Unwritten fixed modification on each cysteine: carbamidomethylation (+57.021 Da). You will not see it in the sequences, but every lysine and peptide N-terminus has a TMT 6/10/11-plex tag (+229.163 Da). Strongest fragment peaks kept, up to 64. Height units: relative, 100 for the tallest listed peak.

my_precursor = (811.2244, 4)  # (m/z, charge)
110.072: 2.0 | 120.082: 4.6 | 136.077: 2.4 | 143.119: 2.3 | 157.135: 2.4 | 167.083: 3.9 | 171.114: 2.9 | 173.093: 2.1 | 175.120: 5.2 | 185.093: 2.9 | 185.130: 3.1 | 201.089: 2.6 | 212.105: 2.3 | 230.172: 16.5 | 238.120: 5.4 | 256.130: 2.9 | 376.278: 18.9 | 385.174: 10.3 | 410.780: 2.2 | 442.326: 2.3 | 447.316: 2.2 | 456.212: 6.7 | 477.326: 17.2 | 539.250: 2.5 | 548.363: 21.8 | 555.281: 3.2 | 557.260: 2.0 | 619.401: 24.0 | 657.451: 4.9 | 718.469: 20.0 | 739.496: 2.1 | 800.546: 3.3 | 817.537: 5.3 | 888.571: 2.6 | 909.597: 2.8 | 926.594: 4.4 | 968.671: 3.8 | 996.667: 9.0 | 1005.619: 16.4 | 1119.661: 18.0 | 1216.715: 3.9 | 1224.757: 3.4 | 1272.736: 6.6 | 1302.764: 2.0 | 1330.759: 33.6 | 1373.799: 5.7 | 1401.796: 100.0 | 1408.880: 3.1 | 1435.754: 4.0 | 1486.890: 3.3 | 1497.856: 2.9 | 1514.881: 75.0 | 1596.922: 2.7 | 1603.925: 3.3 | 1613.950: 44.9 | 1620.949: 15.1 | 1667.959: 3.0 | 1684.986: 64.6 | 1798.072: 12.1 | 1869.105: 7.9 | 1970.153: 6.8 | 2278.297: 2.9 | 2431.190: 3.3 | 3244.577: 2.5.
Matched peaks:
imm(F)	120.082
internal VA-28	143.119
internal AI-28	157.135
internal PS-18	167.083
internal VA	171.114
internal AT	173.093
internal PS	185.093
internal AI	185.130
internal AQ[+0.9840]	201.089
internal NP	212.105
tag ion	230.172
internal PSA-18	238.120
internal PSA	256.130
y1	376.278
internal PSAQ[+0.9840]	385.174
internal PSAQ[+0.9840]A	456.212
y2	477.326
y3	548.363
internal PSAQ[+0.9840]AV	555.281
y4	619.401
y5	718.469
y6	817.537
y7	888.571
b5	1005.619
b6	1119.661
b7	1216.715
y11	1272.736
a8	1302.764
b8	1330.759
y12	1373.799
b9	1401.796
a10	1486.890
b10-17	1497.856
b10	1514.881
b11-17	1596.922
b11	1613.950
b12-17	1667.959
b12	1684.986
b13	1798.072
b14	1869.105
b15	1970.153
Putative peptide: KFVGDNPNAIVAIATPSAQ[+0.9840]AVVAATK (good, 90%)
Molecular formula: C138[13C]12H248N33[15N]3O42 | Precursor mass error: -0.2 ppm | Share of listed intensity explained: 87% | Backbone bonds with an ion: 18 of 25 | Species: Cupriavidus necator | Observed mass: 3240.868 Da

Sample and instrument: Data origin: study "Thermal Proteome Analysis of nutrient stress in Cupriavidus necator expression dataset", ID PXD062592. The sample originates from Cupriavidus necator H16. The sample: strain: H16; material: cells. Proteins were subjected to digestion with trypsin. For these measurements the instrument was Q Exactive. The peak lists were processed by MaxQuant, which moves fragments of known charge to their 1+ m/z.